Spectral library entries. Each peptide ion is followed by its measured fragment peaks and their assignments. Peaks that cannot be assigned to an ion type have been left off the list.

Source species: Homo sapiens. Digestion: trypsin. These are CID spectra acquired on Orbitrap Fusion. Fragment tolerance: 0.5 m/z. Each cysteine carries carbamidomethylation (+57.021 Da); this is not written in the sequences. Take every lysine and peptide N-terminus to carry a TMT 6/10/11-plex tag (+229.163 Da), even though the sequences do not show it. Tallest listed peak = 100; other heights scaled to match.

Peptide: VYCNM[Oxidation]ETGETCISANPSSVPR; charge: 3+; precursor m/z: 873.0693
<mz>272.25</mz><i>33</i> y2
<mz>371.31</mz><i>9</i> y3
<mz>572.34</mz><i>8</i> b7^2
<mz>642.35</mz><i>93</i> y6
<mz>643.36</mz><i>13</i> y6 iso1
<mz>644.85</mz><i>7</i> y12^2
<mz>665.38</mz><i>22</i> b9^2
<mz>706.82</mz><i>21</i> b10-18^2
<mz>715.85</mz><i>38</i> b10^2
<mz>756.36</mz><i>59</i> y7
<mz>757.40</mz><i>9</i> y7 iso1
<mz>786.85</mz><i>29</i> b11-18^2
<mz>795.80</mz><i>10</i> b11^2
<mz>827.48</mz><i>36</i> y8
<mz>843.48</mz><i>20</i> b12-18^2
<mz>852.78</mz><i>28</i> y16^2 or b12^2
<mz>886.88</mz><i>17</i> b13-18^2
<mz>895.88</mz><i>16</i> b13^2
<mz>913.31</mz><i>13</i> b5
<mz>914.27</mz><i>67</i> y9
<mz>915.38</mz><i>18</i> y9 iso1
<mz>922.45</mz><i>34</i> b14-18^2
<mz>979.50</mz><i>20</i> b15-18^2
<mz>988.28</mz><i>32</i> b15^2
<mz>1027.29</mz><i>16</i> y10
<mz>1042.20</mz><i>18</i> b6
<mz>1080.74</mz><i>19</i> b17^2
<mz>1114.74</mz><i>8</i> b18-18^2
<mz>1164.85</mz><i>100</i> b19-18^2
<mz>1173.95</mz><i>11</i> b19^2
<mz>1187.31</mz><i>9</i> y11
<mz>1329.43</mz><i>30</i> b9
<mz>1330.55</mz><i>10</i> b9 iso1
<mz>1430.59</mz><i>14</i> b10
<mz>1703.88</mz><i>16</i> b12
Match confidence: 0.99

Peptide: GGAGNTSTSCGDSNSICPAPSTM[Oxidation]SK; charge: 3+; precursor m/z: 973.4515
<mz>448.60</mz><i>36</i> y6^2
<mz>463.39</mz><i>9</i> y2
<mz>532.55</mz><i>44</i> y8^2
<mz>586.29</mz><i>6</i> b5
<mz>610.34</mz><i>4</i> y3
<mz>612.63</mz><i>100</i> y9^2
<mz>647.59</mz><i>5</i> b12^2
<mz>687.24</mz><i>11</i> b6
<mz>711.30</mz><i>6</i> y4
<mz>712.52</mz><i>10</i> y11^2
<mz>774.16</mz><i>21</i> b7
<mz>792.12</mz><i>34</i> b15^2
<mz>813.27</mz><i>5</i> y13^2
<mz>848.32</mz><i>8</i> b16^2
<mz>875.23</mz><i>22</i> b8
<mz>876.31</mz><i>9</i> b8 iso1
<mz>895.30</mz><i>92</i> y6
<mz>899.05</mz><i>10</i> y15^2
<mz>919.45</mz><i>23</i> b17-18^2
<mz>928.68</mz><i>30</i> b17^2
<mz>962.08</mz><i>13</i> b9
<mz>1003.77</mz><i>19</i> b19-18^2 or b19-17^2
<mz>1012.71</mz><i>33</i> b19^2
<mz>1022.40</mz><i>6</i> y17^2
<mz>1063.28</mz><i>80</i> y8
<mz>1064.23</mz><i>44</i> y8 iso1
<mz>1122.24</mz><i>11</i> b10
<mz>1123.31</mz><i>6</i> b10 iso1
<mz>1223.32</mz><i>52</i> y9
<mz>1224.36</mz><i>41</i> y9 iso1
<mz>1294.40</mz><i>8</i> b12
<mz>1295.36</mz><i>5</i> b12 iso1
<mz>1381.55</mz><i>5</i> b13
<mz>1855.40</mz><i>11</i> b17
<mz>1856.36</mz><i>11</i> b17 iso1
Match confidence: 0.99